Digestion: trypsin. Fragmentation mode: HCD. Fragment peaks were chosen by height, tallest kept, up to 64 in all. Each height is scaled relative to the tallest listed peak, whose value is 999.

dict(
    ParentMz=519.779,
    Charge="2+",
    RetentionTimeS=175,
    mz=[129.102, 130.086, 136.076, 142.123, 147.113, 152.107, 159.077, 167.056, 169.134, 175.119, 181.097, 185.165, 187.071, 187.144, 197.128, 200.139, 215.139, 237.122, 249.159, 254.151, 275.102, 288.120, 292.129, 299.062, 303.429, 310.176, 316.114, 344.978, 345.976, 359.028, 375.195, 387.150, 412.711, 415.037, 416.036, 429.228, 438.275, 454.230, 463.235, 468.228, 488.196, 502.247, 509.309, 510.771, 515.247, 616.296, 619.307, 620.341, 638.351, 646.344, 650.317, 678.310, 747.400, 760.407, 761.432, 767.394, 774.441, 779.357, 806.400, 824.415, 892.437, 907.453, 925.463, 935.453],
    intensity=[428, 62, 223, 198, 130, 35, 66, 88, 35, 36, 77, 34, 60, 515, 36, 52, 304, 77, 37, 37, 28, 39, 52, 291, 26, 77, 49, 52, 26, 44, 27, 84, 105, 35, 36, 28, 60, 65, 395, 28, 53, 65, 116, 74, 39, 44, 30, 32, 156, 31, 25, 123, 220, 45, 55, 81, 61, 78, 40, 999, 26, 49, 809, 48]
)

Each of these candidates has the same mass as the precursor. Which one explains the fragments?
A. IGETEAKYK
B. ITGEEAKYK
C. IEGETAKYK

B fits best. Count of matched b and y ions: 8 for A, 12 for B and 7 for C.

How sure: almost certain, 99%
Peak annotations:
129.102,y1-H2O+
130.086,y1-NH3+
136.076,Y immonium
147.113,y1+
159.077,int(TG)
187.071,int(GE)
187.144,a2+
197.128,b2-H2O+
200.139,int(AK)
215.139,b2+
254.151,b3-H2O+
288.120,int(TGE)
310.176,y2+
316.114,int(GEE)
375.195,y6-H2O++
387.150,int(GEEA)
412.711,y7++
438.275,y3+
454.230,y8-H2O++
463.235,y8++
509.309,y4+
510.771,p-H2O++
620.341,y5-H2O+
638.351,y5+
767.394,y6+
806.400,y7-H2O+
824.415,y7+
892.437,b8+
907.453,y8-H2O+
925.463,y8+